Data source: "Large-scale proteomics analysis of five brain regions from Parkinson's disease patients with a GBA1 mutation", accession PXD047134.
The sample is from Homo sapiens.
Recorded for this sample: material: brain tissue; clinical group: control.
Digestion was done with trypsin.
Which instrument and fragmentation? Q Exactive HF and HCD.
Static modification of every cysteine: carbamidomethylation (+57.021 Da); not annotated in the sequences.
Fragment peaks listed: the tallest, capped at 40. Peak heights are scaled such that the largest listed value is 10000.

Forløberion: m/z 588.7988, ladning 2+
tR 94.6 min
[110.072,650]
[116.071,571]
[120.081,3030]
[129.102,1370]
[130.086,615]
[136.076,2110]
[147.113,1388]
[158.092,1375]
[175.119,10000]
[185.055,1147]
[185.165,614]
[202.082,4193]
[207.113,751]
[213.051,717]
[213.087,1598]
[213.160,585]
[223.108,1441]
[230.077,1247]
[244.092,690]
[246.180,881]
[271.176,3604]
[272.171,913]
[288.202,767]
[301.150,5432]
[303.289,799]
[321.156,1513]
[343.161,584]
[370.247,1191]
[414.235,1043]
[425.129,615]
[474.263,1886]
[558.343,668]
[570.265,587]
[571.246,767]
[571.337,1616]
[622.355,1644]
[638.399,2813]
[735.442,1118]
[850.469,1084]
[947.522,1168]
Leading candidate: DNPDLGTAFVK
Reliability: 99%
Close rivals: none in contention
Mods: none | Formula: C52H81N13O18 | Calculated monoisotopic mass: 1175.5823 Da | Source protein: Arf-GAP with SH3 domain, ANK repeat and PH domain-containing protein 1 (ASAP1, Q9ULH1) | Protein positions: 110-120 | Organism: Homo sapiens | Neutral mass: 1175.583 Da
Fragment annotation:
120.081	imm(F)
129.102	y_1-H2O
130.086	y_1-NH3
147.113	y_1
202.082	a_2
213.051	b_2-NH3
230.077	b_2
246.180	y_2
425.129	b_4-NH3
474.263	y_9 2+
622.355	y_6
735.442	y_7
850.469	y_8
947.522	y_9